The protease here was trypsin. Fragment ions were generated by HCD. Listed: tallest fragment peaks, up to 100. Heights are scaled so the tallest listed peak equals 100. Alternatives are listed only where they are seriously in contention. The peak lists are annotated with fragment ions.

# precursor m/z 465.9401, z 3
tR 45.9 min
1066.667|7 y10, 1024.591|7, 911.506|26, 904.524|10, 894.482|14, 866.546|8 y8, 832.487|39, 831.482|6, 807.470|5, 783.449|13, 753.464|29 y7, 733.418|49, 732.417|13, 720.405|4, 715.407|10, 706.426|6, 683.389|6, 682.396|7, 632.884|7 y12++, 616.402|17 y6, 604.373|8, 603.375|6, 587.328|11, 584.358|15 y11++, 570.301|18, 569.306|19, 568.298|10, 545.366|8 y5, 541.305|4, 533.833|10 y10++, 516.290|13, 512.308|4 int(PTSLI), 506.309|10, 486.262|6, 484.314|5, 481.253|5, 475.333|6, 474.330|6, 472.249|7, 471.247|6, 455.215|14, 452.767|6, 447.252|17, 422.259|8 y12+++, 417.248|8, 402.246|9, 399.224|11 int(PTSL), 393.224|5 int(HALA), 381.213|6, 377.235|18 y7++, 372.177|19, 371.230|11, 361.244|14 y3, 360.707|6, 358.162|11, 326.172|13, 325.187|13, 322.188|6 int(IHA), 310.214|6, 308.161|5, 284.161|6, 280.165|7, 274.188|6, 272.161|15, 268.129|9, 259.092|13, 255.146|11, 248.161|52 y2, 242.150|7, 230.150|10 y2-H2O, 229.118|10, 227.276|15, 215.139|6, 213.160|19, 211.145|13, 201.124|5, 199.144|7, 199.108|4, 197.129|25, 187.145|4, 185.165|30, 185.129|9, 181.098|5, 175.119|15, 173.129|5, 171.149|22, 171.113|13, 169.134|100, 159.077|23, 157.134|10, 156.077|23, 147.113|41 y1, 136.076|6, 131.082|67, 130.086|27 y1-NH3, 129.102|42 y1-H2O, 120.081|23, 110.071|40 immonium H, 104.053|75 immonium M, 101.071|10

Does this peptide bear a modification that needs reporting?
Modifications to report: none.

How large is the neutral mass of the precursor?
1394.798 Da, the result of (m/z minus 1.00728) times 3.

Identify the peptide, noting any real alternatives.
MPTSLIHALALTK
Assignment confidence: 0.99
Close rivals: none in contention